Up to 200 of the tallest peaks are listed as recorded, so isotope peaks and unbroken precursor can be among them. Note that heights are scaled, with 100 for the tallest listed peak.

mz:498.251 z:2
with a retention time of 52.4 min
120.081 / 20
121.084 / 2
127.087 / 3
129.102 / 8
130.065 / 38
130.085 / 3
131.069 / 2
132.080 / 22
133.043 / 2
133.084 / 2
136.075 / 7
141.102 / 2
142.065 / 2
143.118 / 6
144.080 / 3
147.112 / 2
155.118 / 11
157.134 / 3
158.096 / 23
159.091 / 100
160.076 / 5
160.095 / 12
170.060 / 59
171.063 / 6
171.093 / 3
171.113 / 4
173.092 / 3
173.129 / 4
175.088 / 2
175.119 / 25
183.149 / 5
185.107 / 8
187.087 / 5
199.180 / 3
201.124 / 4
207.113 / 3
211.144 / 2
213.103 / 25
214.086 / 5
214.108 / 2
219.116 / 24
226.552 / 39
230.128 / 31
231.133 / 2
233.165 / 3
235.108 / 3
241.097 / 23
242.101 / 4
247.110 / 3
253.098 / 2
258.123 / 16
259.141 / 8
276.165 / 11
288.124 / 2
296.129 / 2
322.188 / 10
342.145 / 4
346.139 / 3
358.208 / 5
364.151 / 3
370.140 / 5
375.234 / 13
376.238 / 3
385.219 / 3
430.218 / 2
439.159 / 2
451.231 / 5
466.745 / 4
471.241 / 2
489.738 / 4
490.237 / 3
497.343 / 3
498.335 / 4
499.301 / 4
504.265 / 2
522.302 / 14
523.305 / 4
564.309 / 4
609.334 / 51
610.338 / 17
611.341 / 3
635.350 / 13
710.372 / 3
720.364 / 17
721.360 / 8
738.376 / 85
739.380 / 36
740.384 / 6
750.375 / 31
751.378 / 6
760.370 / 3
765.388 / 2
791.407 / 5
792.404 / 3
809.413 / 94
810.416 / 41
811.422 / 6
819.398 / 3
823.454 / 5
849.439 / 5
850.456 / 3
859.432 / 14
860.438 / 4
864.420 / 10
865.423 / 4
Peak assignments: 120.081 is imm. F, 121.084 is imm. F+i, 159.091 is imm. W, 160.095 is imm. W+i, 173.129 is int VT-CO, 175.119 is y1, 201.124 is int VT, 207.113 is int SF-CO, 230.128 is a2, 231.133 is a2+i, 235.108 is int SF, 258.123 is b2, 259.141 is y2-NH3, 276.165 is y2, 346.139 is int ESF-H2O, 358.208 is y3-NH3, 364.151 is int ESF, 375.234 is y3, 376.238 is y3+i, 489.738 is prec-NH3²⁺, 490.237 is prec-NH3²⁺+i, 522.302 is y4, 523.305 is y4+i, 609.334 is y5, 610.338 is y5+i, 611.341 is y5+2i, 720.364 is y6-H2O, 738.376 is y6, 739.380 is y6+i, 740.384 is y6+2i, 791.407 is y7-H2O, 792.404 is y7-H2O+i, 809.413 is y7, 810.416 is y7+i, 811.422 is y7+2i
Possible sequences: {"WAESFVTR": "99%"}
Formula: C46H66N12O13; Backbone bonds with an ion: 7 of 7; From protein: SLH domain-containing protein (CBS1_07150, A0AAE5XC89); Position in protein: 29-36; Precursor neutral mass: 994.487 Da

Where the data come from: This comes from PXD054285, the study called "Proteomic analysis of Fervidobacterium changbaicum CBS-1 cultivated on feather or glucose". The sample material stems from Fervidobacterium changbaicum. Conditions of this sample: strain: CBS-1; genome: CP026721. Digestion was done with trypsin. Instrument of acquisition: Orbitrap Exploris 480.